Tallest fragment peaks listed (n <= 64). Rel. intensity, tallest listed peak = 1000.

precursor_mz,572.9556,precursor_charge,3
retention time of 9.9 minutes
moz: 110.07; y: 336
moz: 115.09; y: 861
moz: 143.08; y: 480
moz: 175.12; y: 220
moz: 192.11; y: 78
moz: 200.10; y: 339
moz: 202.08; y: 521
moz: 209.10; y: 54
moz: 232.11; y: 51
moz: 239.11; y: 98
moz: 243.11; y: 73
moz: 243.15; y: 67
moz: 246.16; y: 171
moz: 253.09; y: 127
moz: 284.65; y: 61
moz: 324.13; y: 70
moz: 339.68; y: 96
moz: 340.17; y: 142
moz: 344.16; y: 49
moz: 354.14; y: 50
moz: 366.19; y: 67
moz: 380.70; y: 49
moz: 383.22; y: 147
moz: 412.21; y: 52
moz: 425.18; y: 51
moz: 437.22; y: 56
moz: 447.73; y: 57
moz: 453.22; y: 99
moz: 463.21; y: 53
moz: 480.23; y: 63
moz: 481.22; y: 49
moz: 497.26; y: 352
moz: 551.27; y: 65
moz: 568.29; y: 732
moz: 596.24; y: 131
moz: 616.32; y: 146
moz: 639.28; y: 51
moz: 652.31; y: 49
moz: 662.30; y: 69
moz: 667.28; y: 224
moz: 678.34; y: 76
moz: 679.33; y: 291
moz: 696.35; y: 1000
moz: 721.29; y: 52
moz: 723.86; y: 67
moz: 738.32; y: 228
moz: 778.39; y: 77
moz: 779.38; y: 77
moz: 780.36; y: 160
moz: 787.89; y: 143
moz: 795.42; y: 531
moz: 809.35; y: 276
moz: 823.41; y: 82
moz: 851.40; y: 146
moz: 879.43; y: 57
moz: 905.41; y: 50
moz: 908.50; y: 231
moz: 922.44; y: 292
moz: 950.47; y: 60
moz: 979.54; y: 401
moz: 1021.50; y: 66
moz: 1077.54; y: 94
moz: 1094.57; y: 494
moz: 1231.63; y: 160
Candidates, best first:
1. AAGANTHDALVQANHAR: 0.99
Mods: none | Elemental formula: C70H113N27O24 | Monoisotopic mass: 1715.8452 Da | Matched intensity: 82% | Cleavages seen: 15 of 16 | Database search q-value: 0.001 | Neutral mass: 1715.845 Da | Order not fixed by the main ion series: N5-T6
Peak assignments:
110.07 imm. H
115.09 a2
143.08 b2
175.12 y1
192.11 y3 2+
200.10 b3
209.10 int. HA
239.11 int. TH
243.11 int. GAN
246.16 y2
253.09 int. HD
284.65 y5 2+
324.13 int. HDA
340.17 y6-NH3 2+
344.16 int. GANT
354.14 int. THD
366.19 y3-NH3
383.22 y3
425.18 int. THDA
437.22 int. HDAL
480.23 y4-NH3
497.26 y4
551.27 y5-NH3
568.29 y5
616.32 y11 2+
679.33 y6-NH3
696.35 y6
721.29 b8-NH3
723.86 y13 2+
738.32 b8
778.39 y7-NH3
779.38 y15-NH3 2+
787.89 y15 2+
795.42 y7
809.35 b9
823.41 y16 2+
905.41 b10-NH3
908.50 y8
922.44 b10
979.54 y9
1021.50 b11
1077.54 y10-NH3
1094.57 y10
1231.63 y11

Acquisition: The sample analysed here came from Chryseobacterium sp. P567. Sample details: strain: WX1; material: cells; time: 24 h; medium: doxycycline degradation medium. Digestion of the proteins employed trypsin. Run on Orbitrap Exploris 480, fragmented with HCD.